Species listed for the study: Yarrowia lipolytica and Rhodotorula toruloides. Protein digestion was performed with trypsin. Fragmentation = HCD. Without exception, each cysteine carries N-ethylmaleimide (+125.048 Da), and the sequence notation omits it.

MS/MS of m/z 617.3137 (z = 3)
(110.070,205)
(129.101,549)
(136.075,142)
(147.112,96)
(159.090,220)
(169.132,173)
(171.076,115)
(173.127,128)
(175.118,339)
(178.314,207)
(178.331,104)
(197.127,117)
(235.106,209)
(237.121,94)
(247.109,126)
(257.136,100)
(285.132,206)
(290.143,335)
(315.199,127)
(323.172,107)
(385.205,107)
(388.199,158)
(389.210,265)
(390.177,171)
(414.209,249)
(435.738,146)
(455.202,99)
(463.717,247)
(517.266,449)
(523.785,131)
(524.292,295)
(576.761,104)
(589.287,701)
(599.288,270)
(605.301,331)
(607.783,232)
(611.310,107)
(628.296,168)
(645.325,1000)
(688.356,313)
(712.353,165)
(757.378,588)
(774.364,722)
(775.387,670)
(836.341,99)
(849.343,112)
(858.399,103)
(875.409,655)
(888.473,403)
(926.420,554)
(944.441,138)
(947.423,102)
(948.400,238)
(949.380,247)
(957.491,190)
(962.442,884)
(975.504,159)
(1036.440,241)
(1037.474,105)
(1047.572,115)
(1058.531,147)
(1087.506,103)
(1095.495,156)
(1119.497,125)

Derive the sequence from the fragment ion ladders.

Charge 3+ and m/z 617.3137 put the neutral mass of the precursor at 1848.919 Da.

Reading from the C-terminal end, the y series starts at water plus a proton (19.018):
y1 175.118: +156.100 = R
y2 290.143: +115.025 = D
y3 389.210: +99.067 = V
y4 517.266: +128.056 = Q
y5 645.325: +128.059 = Q
y6 774.364: +129.039 = E
y7 875.409: +101.045 = T
y8 962.442: +87.033 = S
Delta mass, final y ion to intact peptide (MH+): 887.48 = an unread stretch

b ladder (N-terminus first), start = proton (1.007):
b? 589.287: +588.280 = an unread stretch
b? 688.356: +99.069 = V
b? 775.387: +87.031 = S
b? 888.473: +113.086 = L/I
b? 975.504: +87.031 = S

Sequence with mass gaps: [588.280 Da]VSLSTEQQVDR. Leu and Ile weigh the same, so both are written L.

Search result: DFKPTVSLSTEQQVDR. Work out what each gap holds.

588.280 = DFKPT (calculated 588.291)
The peptide's calculated mass is 1848.922 Da.

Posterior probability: 99%
Peak labels: 175.118 -> y1+, 235.106 -> a2+, 290.143 -> y2+, 385.205 -> int(PTVS), 388.199 -> b7++, 389.210 -> y3+, 435.738 -> b8-H2O++, 517.266 -> y4+, 589.287 -> b5+, 611.310 -> p-H2O+++, 628.296 -> y5-NH3+, 645.325 -> y5+, 688.356 -> b6+, 757.378 -> b7-H2O+, 774.364 -> y6+, 775.387 -> b7+, 875.409 -> y7+, 888.473 -> b8+, 944.441 -> y8-H2O+, 957.491 -> b9-H2O+, 962.442 -> y8+, 975.504 -> b9+, 1058.531 -> b10-H2O+